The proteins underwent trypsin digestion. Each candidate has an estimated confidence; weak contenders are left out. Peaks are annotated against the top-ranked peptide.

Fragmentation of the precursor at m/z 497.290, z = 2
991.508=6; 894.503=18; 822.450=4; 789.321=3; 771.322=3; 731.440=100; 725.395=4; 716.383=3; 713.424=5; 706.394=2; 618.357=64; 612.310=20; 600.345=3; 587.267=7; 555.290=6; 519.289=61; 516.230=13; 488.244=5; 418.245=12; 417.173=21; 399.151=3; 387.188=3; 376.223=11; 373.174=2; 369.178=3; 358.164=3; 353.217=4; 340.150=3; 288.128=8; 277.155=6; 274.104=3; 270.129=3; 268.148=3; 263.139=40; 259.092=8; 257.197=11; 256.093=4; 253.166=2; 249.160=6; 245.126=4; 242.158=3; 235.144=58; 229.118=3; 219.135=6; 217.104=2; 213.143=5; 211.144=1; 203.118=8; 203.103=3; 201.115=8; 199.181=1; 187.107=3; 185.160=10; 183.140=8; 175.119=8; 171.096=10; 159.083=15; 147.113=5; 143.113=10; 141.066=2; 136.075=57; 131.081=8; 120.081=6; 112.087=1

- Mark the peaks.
  731.44 -> y7 | 618.36 -> y6 | 519.29 -> y5 | 235.14 -> a2 | 136.08 -> imm(Y) | 263.14 -> b2 | 894.50 -> y8 | 418.25 -> y4 | 376.22 -> b3 | 175.12 -> y1 | 277.16 -> int YL | 249.16 -> int YL-CO | 713.42 -> y7-H2O | 245.13 -> b2-H2O | 187.11 -> int VS | 600.35 -> y6-H2O | 112.09 -> imm(R-NH3)

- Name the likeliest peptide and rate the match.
  VYLVTGVSR [0.99]

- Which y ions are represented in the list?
  y1, y4, y5, y6, y7 and y8.

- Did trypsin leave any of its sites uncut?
  It has none.

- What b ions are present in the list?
  b2 and b3.

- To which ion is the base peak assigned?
  That's y7 at m/z 731.440, in other words the last 7 residues (LVTGVSR), charge 1+.